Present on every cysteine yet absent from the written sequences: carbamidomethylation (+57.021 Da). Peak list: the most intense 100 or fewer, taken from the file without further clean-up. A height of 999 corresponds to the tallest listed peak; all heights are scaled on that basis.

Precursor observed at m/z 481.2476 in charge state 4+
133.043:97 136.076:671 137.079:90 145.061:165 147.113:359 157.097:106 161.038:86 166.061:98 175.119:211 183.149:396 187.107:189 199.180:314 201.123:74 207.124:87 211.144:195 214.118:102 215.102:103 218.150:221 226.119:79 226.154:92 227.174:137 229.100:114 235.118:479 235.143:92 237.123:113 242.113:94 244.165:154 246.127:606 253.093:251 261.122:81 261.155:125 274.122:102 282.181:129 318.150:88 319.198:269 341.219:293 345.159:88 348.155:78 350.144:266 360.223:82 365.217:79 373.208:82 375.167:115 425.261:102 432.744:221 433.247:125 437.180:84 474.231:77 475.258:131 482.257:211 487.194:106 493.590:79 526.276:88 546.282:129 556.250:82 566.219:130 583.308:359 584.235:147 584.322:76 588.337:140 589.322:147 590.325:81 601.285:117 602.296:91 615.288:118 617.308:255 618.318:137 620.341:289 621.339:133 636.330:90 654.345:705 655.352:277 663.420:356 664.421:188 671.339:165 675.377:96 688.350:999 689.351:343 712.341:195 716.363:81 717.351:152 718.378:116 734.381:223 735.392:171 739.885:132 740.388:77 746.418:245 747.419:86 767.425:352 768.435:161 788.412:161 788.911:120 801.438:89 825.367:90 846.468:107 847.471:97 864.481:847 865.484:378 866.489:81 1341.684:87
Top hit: SGTTPHDSFKPLATYTAK
How sure: secure
Alternatives: n/a
Modified residues: none
Formula: C86H132N22O28
Calculated monoisotopic mass: 1920.9581 Da
Error: +1.6 ppm
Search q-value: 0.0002
Fragment ions:
y1 +K: 147.113
y2 +A: 218.150
y3 +T: 319.198
y5 +TY: 583.308
y6 +A: 654.345
y7 +L: 767.425
y8 +P: 864.481
y8++: 432.744
y13++: 739.885
y13+++: 493.590
y14++ +P: 788.412
b2 +SG: 145.061
y2-NH3: 201.123
y6-H2O: 636.330
y8-H2O: 846.468
b14-NH3++: 712.341
int. PLA: 282.181
int. PHD: 350.144
int. PHDS: 437.180
int. HDSF: 487.194
Y immonium: 136.076
Y immonium isotope: 137.079
y8++ isotope: 433.247
y6 isotope: 655.352
y13++ isotope: 740.388
y7 isotope: 768.435
y14++ isotope: 788.911
y8-H2O isotope: 847.471
y8 isotope: 865.484
y8 2nd isotope: 866.489

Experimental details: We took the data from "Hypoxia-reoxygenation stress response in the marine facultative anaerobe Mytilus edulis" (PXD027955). The sample under study is from Mytilus edulis. Sample conditions: material: digestive gland mitochondria; extract: phosphoprotein enrichment; treatment: hypoxia-reoxygenation (10 min anoxia, 15 min reoxygenation). The digesting enzyme was trypsin. For these measurements the instrument was Q Exactive.